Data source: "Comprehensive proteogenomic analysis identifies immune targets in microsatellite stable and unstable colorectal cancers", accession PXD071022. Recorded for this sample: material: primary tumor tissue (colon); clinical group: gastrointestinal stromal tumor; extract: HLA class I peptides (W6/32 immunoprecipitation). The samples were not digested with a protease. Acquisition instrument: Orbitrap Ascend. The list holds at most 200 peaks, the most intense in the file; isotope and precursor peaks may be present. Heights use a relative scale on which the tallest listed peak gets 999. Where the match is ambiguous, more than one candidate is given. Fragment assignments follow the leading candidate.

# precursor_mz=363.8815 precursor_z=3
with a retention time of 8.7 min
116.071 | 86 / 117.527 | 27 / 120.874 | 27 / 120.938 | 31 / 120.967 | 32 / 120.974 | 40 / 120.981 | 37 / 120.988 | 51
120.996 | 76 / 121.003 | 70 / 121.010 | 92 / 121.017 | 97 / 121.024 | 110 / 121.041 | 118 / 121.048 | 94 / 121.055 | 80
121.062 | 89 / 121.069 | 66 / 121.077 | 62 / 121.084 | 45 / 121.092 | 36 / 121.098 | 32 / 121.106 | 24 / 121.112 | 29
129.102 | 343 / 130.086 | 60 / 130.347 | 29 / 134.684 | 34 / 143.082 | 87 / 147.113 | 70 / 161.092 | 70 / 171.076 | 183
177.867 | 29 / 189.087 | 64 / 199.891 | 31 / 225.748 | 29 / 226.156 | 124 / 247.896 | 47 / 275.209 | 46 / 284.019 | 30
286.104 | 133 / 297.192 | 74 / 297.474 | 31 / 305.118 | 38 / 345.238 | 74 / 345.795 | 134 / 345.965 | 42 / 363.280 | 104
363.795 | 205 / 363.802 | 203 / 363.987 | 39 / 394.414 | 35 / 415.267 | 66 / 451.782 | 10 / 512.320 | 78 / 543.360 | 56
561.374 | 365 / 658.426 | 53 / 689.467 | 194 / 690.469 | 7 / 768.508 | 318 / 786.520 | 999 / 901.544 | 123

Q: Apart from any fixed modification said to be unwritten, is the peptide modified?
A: Nope.

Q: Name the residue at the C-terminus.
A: K, lysine.

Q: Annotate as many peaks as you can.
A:
m/z 129.102: y1-H2O
m/z 130.086: y1-NH3
m/z 147.113: y1
m/z 161.092: a2
m/z 171.076: b2-H2O
m/z 189.087: b2
m/z 226.156: PK internal
m/z 275.209: y2
m/z 286.104: b3-H2O
m/z 297.192: PKA internal
m/z 345.238: y6++
m/z 415.267: KASK internal
m/z 512.320: PKASK internal
m/z 543.360: y5-H2O
m/z 561.374: y5
m/z 689.467: y6
m/z 690.469: y6 isotope
m/z 768.508: y7-H2O
m/z 786.520: y7
m/z 901.544: y8

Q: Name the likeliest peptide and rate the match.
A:
- STDPKASKKK | confident

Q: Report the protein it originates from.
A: Transcription initiation factor TFIID subunit 7 (TAF7, Q15545), residues 113 to 122.